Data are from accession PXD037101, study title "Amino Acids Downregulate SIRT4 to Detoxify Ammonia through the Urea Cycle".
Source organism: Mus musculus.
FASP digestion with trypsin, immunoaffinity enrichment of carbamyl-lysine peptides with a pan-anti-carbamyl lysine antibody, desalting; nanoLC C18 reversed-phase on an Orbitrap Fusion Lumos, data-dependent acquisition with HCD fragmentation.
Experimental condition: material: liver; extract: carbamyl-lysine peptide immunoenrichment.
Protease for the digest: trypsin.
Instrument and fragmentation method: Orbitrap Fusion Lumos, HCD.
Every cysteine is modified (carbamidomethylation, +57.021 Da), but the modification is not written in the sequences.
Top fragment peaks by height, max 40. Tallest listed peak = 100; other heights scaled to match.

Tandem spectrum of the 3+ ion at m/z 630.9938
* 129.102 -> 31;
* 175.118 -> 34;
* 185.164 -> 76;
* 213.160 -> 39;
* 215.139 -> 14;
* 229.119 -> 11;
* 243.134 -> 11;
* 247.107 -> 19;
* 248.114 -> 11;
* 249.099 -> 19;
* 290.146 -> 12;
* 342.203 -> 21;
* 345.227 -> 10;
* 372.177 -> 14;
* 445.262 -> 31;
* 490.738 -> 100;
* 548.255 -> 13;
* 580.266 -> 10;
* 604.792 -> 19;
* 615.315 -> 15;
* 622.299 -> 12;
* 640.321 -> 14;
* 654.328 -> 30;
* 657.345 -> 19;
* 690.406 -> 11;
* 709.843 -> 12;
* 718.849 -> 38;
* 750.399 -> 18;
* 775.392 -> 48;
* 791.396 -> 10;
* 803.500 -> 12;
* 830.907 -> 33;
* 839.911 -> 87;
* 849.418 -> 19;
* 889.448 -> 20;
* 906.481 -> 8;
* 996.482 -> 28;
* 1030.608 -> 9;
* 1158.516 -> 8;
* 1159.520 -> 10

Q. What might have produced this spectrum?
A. LVELEVLDGHEPDGGRR
Probability: 99%

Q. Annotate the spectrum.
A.
m/z 175.118: y1
m/z 185.164: a2
m/z 213.160: b2
m/z 215.139: int. EL-CO
m/z 229.119: int. VE
m/z 243.134: int. EL
m/z 342.203: b3
m/z 372.177: int. ELE
m/z 445.262: y4
m/z 490.738: y9²⁺
m/z 548.255: y10²⁺
m/z 604.792: y11²⁺
m/z 640.321: y6-NH3
m/z 654.328: y12²⁺
m/z 657.345: y6
m/z 709.843: y13-H2O²⁺
m/z 718.849: y13²⁺
m/z 775.392: y14²⁺
m/z 830.907: y15-H2O²⁺
m/z 839.911: y15²⁺
m/z 889.448: y16²⁺

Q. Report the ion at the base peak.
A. m/z: 490.738 | Ion: y9²⁺ | Description: the last 9 residues (GHEPDGGRR), charge 2+

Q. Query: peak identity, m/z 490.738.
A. m/z 490.738 = y9²⁺; the last 9 residues (GHEPDGGRR), charge 2+.

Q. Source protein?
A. Peroxisomal succinyl-coenzyme A thioesterase (Acot4, Q8BWN8), residues 103 to 119 (not unique: other genes encoding it, 1).

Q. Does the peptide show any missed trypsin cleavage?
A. 1, after R16.